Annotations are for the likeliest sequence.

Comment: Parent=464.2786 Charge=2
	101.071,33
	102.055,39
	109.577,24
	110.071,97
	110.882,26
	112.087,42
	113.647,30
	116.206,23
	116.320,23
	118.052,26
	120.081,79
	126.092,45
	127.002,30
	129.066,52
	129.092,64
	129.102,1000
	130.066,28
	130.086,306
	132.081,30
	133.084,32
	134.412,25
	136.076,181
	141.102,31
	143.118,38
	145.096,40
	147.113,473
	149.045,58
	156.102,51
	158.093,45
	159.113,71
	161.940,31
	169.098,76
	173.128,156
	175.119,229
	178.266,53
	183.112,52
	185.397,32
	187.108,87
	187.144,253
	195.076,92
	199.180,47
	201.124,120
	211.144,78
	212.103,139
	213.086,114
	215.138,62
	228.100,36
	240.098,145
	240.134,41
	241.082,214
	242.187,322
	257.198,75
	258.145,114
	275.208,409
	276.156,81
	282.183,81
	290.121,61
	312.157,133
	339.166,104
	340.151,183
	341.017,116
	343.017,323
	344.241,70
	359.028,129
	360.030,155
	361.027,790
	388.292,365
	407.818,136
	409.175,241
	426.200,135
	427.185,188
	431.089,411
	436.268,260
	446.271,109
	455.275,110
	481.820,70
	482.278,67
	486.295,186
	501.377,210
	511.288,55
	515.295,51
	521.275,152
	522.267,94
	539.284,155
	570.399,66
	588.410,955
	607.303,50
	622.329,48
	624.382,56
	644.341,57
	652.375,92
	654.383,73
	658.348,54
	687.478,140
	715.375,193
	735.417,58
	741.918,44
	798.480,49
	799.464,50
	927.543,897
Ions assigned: 101.071 -> immonium Q; 102.055 -> immonium E; 129.102 -> y1-H2O; 130.086 -> y1-NH3; 147.113 -> y1; 213.086 -> a2; 241.082 -> b2; 257.198 -> y2-H2O; 275.208 -> y2; 312.157 -> a3; 340.151 -> b3; 344.241 -> y6++; 388.292 -> y3; 409.175 -> b4-H2O; 427.185 -> b4; 455.275 -> precursor-H2O++; 501.377 -> y4; 570.399 -> y5-H2O; 588.410 -> y5; 687.478 -> y6
ID: (-17.03)-QEVSILKK, 99%
Chemical formula: C42H74N10O13
Error: -1.1 ppm
Backbone bonds with an ion: 6 of 7
Observed mass: 926.543 Da
Order taken from the database: Q1-E2

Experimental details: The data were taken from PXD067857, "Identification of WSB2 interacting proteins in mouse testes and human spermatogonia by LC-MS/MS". Species listed for the study: Homo sapiens and Mus musculus. Sample details: material: testis lysate; treatment: control IgG pull-down. The protease here was trypsin. These spectra were measured on Orbitrap Fusion Lumos. Multiply charged fragments may be listed at their singly charged m/z, since the data were charge-deconvoluted.